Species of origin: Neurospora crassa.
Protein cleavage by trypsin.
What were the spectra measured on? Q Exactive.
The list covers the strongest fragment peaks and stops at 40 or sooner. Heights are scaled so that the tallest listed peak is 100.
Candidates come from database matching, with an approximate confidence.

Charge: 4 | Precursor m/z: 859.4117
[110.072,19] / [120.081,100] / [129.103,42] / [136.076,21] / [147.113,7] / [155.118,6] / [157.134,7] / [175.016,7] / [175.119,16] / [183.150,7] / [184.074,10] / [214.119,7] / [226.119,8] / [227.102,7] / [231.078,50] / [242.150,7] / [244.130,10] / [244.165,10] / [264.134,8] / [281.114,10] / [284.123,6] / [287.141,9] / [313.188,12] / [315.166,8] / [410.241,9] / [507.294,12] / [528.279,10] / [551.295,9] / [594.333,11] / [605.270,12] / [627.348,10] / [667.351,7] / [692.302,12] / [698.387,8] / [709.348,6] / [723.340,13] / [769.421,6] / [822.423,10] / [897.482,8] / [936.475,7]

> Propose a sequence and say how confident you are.
KDAAAAVAAAGFLNEHNVHQNSALNLDSPPS[Phospho]PK
Match confidence: 90%
Other contenders: none found

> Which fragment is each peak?
imm H: 110.072
imm F: 120.081
y1-H2O: 129.103
y1: 147.113
int(NV): 214.119
b2-H2O: 226.119
b2-NH3: 227.102
int(AAV): 242.150
b2: 244.130
y2: 244.165
y3-H3PO4: 313.188
b3: 315.166
y4-H3PO4: 410.241
y5-H3PO4: 507.294
b6: 528.279
y6-H3PO4: 594.333
y5: 605.270
b7: 627.348
y6: 692.302
b8: 698.387
y7-H3PO4: 709.348
b9: 769.421
b11: 897.482
y9-H3PO4: 936.475

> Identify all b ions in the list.
b2, b3, b6, b7, b8, b9 and b11.

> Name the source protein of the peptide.
Protein kinase (stk-26, Q1K7L4), residues 39 to 71.

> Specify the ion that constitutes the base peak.
m/z 120.081 is identified as imm F, representing the immonium ion of phenylalanine.